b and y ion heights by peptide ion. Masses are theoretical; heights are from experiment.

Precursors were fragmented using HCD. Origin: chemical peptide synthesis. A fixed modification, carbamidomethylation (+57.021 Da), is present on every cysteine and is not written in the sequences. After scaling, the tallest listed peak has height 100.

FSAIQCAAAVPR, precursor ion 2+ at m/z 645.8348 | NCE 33
175.119 14 y1
235.108 11 b2
272.172 53 y2
306.145 26 b3
371.240 16 y3
372.695 1 y7^2
419.229 7 b4
436.724 6 y8^2
442.277 51 y4
493.266 1 y9^2
513.314 24 y5
547.287 3 b5
572.301 2 y11^2
584.352 33 y6
707.318 1 b6
744.382 79 y7
849.392 1 b8
872.441 100 y8
920.429 1 b9
985.525 22 y9
1056.562 14 y10
1143.594 5 y11

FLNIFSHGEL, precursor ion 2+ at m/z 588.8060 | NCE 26
132.102 23 y1
261.160 46 b2
375.203 31 b3
488.287 20 b4
689.325 33 y6
802.409 21 y7
916.452 100 y8
916.468 100 b8

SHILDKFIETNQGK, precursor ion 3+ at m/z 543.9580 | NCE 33
147.113 8 y1
204.134 10 y2
225.098 100 b2
332.193 6 y3
338.182 37 b3
347.698 1 b6^2
395.209 1 y7^2
421.232 7 b7^2
446.236 8 y4
451.266 7 b4
477.774 3 b8^2
532.790 6 y9^2
542.295 1 b9^2
547.283 25 y5
566.293 14 b5
590.304 4 y10^2
592.819 1 b10^2
646.846 10 y11^2
649.841 1 b11^2
676.326 44 y6
694.388 9 b6
703.388 16 y12^2
713.870 1 b12^2
789.410 27 y7
841.457 4 b7
936.479 13 y8
954.541 1 b8
1064.573 1 y9
1083.583 1 b9
1179.600 3 y10
1292.684 1 y11

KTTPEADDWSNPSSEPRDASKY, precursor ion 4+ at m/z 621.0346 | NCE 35
182.081 48 y1
199.108 9 y3^2
230.150 6 b2
247.129 5 y6^3
310.176 13 y2
331.198 11 b3
397.208 4 y3
412.867 23 y11^3
418.717 25 y7^2
468.245 6 y4
526.754 7 y9^2
557.293 10 b5
570.270 22 y10^2
618.796 100 y11^2
628.330 6 b6
675.818 13 y12^2
719.334 15 y13^2
743.357 11 b7
812.374 4 y14^2
836.426 19 y7
858.384 45 b8
927.400 11 y16^2
1044.463 6 b9
1052.501 10 y9
1131.495 5 b10
1139.533 12 y10
1236.585 7 y11

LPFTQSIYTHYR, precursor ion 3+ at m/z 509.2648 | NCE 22
175.119 2 y1
211.144 18 b2
238.124 1 y3^2
288.648 5 y4^2
338.182 4 y2
358.213 4 b3
370.180 12 y5^2
426.722 2 y6^2
470.238 4 y7^2
475.241 11 y3
534.267 12 y8^2
576.289 19 y4
584.791 26 y9^2
587.319 20 b5
658.325 100 y10^2
674.351 12 b6
706.852 84 y11^2
739.352 29 y5
787.435 6 b7
852.436 2 y6
939.468 6 y7
950.498 2 b8

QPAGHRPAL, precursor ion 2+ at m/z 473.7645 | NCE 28
297.180 37 y5^2
300.192 48 y3
325.690 38 y6^2
361.209 35 y7^2
408.217 52 b8^2
409.735 34 y8^2
456.293 29 y4
593.352 29 y5
650.373 37 y6
721.410 100 y7

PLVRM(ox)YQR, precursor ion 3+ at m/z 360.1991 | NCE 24
152.092 1 y2^2
175.119 5 y1
211.144 8 b2
233.624 1 y3^2
233.660 2 b4^2
303.178 2 y2
307.142 1 y4^2
307.178 1 b5^2
310.213 1 b3
385.192 5 y5^2
388.710 1 b6^2
434.727 67 y6^2
452.739 1 b7^2
466.241 3 y3
466.314 1 b4
491.269 100 y7^2
613.276 1 y4
613.349 1 b5
776.412 1 b6

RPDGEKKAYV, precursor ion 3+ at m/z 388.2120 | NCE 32
118.086 58 y1
254.161 26 b2
281.150 17 y2
304.692 3 y5^2
342.177 3 b6^2
369.188 100 b3
397.724 27 y7^2
406.225 30 b7^2
426.210 42 b4
441.743 68 b8^2
480.282 11 y4
503.764 4 y9^2
523.275 28 b9^2
555.252 51 b5
608.377 12 y5
683.347 46 b6
811.442 13 b7
882.479 5 b8

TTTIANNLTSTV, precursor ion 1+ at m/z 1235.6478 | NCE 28
219.134 1 y2
304.150 9 b3
306.166 2 y3
407.214 6 y4
417.234 14 b4
488.271 19 b5
520.298 4 y5
602.314 15 b6
634.341 9 y6
716.357 47 b7
748.384 12 y7
819.421 14 y8
829.441 100 b8
930.489 20 b9
932.505 5 y9
1017.521 6 b10
1033.552 4 y10
1118.569 4 b11

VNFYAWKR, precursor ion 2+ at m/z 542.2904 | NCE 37
175.119 47 y1
214.119 82 b2
280.669 2 y4^2
303.214 12 y2
361.187 13 b3
362.200 13 y5^2
435.735 12 y6^2
455.235 2 b7^2
489.293 30 y3
492.756 8 y7^2
524.250 1 b4
560.330 93 y4
723.394 100 y5
870.462 86 y6
984.505 36 y7

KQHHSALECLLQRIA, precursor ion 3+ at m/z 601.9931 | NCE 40
203.139 28 y2
266.143 6 b4^2
345.178 19 b6^2
359.240 19 y3
394.220 18 b3
401.720 16 b7^2
466.241 16 b8^2
487.299 100 y4
531.279 10 b4
546.256 19 b9^2
600.383 90 y5
689.348 17 b6
713.467 48 y6
802.432 14 b7
873.497 73 y7
931.474 11 b8
1002.540 46 y8
1115.624 9 y9

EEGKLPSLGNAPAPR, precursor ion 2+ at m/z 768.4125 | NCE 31
175.119 3 y1
259.092 2 b2
272.172 2 y2
316.114 1 b3
343.209 1 y3
440.262 4 y4
444.209 6 b4
456.245 1 b9^2
490.270 4 y10^2
511.299 5 y5
546.812 2 y11^2
557.293 24 b5
610.859 1 y12^2
625.342 1 y6
639.370 4 y13^2
654.346 1 b6
682.363 7 y7
703.891 2 y14^2
741.378 1 b7
795.447 3 y8
854.462 1 b8
882.479 4 y9
979.532 100 y10
1092.616 17 y11
1096.563 1 b11